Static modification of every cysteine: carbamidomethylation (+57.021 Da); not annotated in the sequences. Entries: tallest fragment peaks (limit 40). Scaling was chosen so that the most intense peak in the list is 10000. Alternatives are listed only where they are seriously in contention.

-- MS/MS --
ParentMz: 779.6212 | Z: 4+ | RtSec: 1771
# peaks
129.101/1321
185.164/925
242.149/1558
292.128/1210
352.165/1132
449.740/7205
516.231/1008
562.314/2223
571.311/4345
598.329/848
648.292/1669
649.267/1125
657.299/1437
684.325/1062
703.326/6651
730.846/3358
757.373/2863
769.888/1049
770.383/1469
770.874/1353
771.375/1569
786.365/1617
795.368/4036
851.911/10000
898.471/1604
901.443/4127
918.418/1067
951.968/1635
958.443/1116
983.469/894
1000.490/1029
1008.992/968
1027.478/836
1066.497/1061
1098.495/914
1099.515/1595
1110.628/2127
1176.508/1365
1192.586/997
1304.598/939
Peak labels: y6 at 703.33, y6^2+ at 352.17, y8 +SQ at 918.42, y10 +EE at 1176.51, y11 +K at 1304.60, y13^2+ +GV at 730.85, y14^2+ +E at 795.37, y15^2+ +I at 851.91, y16^2+ +V at 901.44, y17^2+ +T at 951.97, y18^2+ +N at 1008.99, y19^2+ +N(+0.98) at 1066.50, y25^3+ at 958.44, b2 +IQ at 242.15, b6 at 757.37, b8 +PE at 983.47, b9 +N(+0.98) at 1098.50, b11^2+ +NT at 657.30, y1-18 at 129.10, y14-18^2+ at 786.37, b11-18^2+ at 648.29, internal KEEE at 516.23
Proposed peptides:
#1 IQKEEEPEN(+0.98)NTVIEGVKEESQPDENTK with an M+1 precursor, 85%
Chemical formula: C129H208N34O55 | Theoretical neutral mass: 3113.4524 Da | Share of listed intensity explained: 61% | Protein: SWI/SNF complex subunit SWI3 (SWI3, P32591) | Protein positions: 166-192 | Precursor neutral mass: 3114.456 Da (M+1 peak)

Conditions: The sample comes from Saccharomyces cerevisiae. Enzyme: trypsin. Fragmentation by HCD; spectra measured on LTQ Orbitrap Elite.